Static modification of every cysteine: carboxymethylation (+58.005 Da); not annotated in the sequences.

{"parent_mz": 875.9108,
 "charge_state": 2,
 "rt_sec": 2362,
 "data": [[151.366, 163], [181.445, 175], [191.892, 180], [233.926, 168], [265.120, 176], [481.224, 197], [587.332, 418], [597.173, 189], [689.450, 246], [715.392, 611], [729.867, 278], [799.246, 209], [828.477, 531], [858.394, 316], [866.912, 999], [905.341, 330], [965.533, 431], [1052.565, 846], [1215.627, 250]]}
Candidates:
#1 EYDQYSHLQGNQLR 99%
Modifications: none | Elemental formula: C75H111N23O26 | Calculated monoisotopic mass: 1749.8071 Da | Precursor error: -0.0 ppm | Share of listed intensity explained: 73% | Bond coverage: 7 of 13 | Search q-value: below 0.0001 | Protein match: T-cell surface glycoprotein CD3 gamma chain (Cd3g, P11942) | Residues: 167-180 | Organism: Mus musculus | Measured neutral mass: 1749.807 Da
Annotation: 587.332 y5, 715.392 y6, 828.477 y7, 965.533 y8, 1052.565 y9, 1215.627 y10, 729.867 y12^2, 905.341 b7-H2O, 265.120 a2, 866.912 p-H2O^2

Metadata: The sample material stems from Mus musculus. Experimental condition: material: CD4+ T cells. Cleaved with trypsin. For these measurements the instrument was Orbitrap Fusion.